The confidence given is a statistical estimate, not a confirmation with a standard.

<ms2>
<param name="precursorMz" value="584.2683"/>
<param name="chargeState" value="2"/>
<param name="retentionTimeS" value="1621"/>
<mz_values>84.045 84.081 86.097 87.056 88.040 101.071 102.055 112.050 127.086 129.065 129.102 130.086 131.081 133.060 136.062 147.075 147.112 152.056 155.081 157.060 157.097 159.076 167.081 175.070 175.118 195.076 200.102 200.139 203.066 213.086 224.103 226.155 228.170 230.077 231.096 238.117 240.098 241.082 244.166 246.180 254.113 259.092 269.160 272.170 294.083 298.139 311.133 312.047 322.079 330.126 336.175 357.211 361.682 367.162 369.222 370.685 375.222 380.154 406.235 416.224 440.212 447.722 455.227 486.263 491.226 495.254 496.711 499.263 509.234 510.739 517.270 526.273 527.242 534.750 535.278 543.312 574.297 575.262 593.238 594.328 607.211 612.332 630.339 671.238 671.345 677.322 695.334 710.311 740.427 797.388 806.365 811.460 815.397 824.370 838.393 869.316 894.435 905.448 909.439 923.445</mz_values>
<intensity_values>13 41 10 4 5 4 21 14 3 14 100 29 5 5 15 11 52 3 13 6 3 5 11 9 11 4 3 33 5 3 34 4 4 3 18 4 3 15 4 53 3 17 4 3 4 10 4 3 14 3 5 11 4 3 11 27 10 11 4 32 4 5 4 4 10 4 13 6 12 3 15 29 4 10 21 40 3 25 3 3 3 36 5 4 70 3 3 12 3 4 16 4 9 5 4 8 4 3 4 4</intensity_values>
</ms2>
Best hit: EEAKS(ph)PAEVK
Confidence: 0.99
Also possible: none in contention
Modifications: phosphorylation on S5
Share of listed intensity explained: 48%
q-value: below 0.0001
Order not fixed by the main ion series: P6-A7
Assigned peaks: {"84.045": "Imm-E-H2O", "84.081": "Imm-K-NH3", "102.055": "a(1)", "129.102": "y(1)-H2O", "130.086": "y(1)-NH3", "147.112": "y(1)", "228.170": "y(2)-H2O", "231.096": "a(2)", "241.082": "b(2)-H2O", "246.180": "y(2)", "259.092": "b(2)", "298.139": "int. PAE", "330.126": "b(3)", "357.211": "y(3)-H2O", "375.222": "y(3)", "406.235": "y(8)-H3PO4++", "440.212": "b(4)-H2O", "455.227": "y(8)++", "510.739": "y(9)-H2O++", "527.242": "b(5)-H3PO4", "535.278": "p-H3PO4++", "543.312": "y(5)", "575.262": "p-H2O++", "607.211": "b(5)-H2O", "612.332": "y(6)-H3PO4", "695.334": "b(7)-H3PO4", "710.311": "y(6)", "740.427": "y(7)-H3PO4", "811.460": "y(8)-H3PO4", "824.370": "b(8)-H3PO4", "838.393": "y(7)", "909.439": "y(8)", "923.445": "b(9)-H3PO4"}

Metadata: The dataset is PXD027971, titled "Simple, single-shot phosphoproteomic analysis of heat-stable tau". The study's record names Macaca mulatta and Rattus norvegicus. Conditions of this sample: material: dorsolateral prefrontal cortex; time: 15.5 years of age; age group: young; extract: heat-stable fraction, TiO2 phosphopeptide enrichment. Protein cleavage by trypsin. What were the spectra measured on? Q Exactive.